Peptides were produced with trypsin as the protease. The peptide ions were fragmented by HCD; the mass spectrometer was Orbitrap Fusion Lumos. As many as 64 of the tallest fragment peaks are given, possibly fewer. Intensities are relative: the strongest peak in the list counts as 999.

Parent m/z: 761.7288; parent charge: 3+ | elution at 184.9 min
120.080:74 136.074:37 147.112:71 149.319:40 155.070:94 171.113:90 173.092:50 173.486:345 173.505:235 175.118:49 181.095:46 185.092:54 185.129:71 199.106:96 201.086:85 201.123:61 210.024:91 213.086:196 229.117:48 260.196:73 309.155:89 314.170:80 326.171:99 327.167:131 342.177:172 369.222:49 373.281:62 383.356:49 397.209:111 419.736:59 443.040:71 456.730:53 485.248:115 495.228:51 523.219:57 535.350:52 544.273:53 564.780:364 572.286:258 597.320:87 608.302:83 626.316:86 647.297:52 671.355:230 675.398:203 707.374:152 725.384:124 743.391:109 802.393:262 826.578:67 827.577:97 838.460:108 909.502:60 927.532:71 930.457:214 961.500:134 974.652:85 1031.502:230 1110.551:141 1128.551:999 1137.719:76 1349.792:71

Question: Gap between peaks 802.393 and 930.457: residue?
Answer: The difference is 128.064, which corresponds to glutamine (Q), residue mass 128.059.

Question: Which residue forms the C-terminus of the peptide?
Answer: Arginine, symbol R.

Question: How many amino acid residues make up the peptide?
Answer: Residue count: 20.

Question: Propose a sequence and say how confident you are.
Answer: ETLAQTVLAEVPTQMVSYFR
Confidence in the match: 0.99

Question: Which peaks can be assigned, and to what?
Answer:
1128.551 y9
564.780 y9++
802.393 y6
572.286 y4
671.355 y5
1031.502 y8
930.457 y7
213.086 b2-H2O
1110.551 y9-H2O
961.500 y17-H2O++
327.167 y5-H2O++
725.384 b7-H2O
485.248 y3
397.209 b4-H2O
743.391 b7
838.460 b8-H2O
326.171 b3-H2O
199.106 int PT
171.113 int PT-CO
626.316 b6-H2O
201.086 int AE
314.170 int LAE
120.080 imm F
927.532 b9
185.129 int LA
201.123 int TV
909.502 b9-H2O
456.730 y7-H2O++
173.092 int AE-CO
175.118 y1
229.117 int EV
136.074 imm Y

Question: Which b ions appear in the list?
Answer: b7 and b9.